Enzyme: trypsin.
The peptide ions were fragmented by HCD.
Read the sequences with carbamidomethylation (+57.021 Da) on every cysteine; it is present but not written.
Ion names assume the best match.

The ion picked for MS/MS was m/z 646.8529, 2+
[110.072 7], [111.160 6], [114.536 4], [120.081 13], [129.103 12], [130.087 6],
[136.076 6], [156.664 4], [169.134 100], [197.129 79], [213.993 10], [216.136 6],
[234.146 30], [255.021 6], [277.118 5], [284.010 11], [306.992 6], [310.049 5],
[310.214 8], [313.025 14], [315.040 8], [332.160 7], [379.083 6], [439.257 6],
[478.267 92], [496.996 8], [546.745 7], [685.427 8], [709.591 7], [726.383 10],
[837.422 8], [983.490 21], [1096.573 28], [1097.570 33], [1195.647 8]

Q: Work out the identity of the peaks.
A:
m/z 234.146: y2
m/z 478.267: y4
m/z 726.383: y6
m/z 983.490: y8
m/z 1096.573: y9
m/z 1195.647: y10
m/z 197.129: b2
m/z 310.214: b3
m/z 439.257: b4
m/z 129.103: y1-H2O
m/z 130.087: y1-NH3
m/z 216.136: y2-H2O
m/z 837.422: y7-NH3
m/z 169.134: a2
m/z 332.160: PFS internal
m/z 120.081: immonium F
m/z 1097.570: y9 isotope

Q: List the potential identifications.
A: PVIEQTFPFSK
ID confidence: 0.99
Alternative assignments: none close

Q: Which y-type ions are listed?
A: y2, y4, y6, y8, y9 and y10.

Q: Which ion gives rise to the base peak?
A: Peak m/z 169.134 -> a2: the first 2 residues (PV), charge 1+, minus CO.

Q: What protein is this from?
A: NAD(P)H oxidoreductase RTN4IP1, mitochondrial (RTN4IP1, Q8WWV3), residues 364 to 374.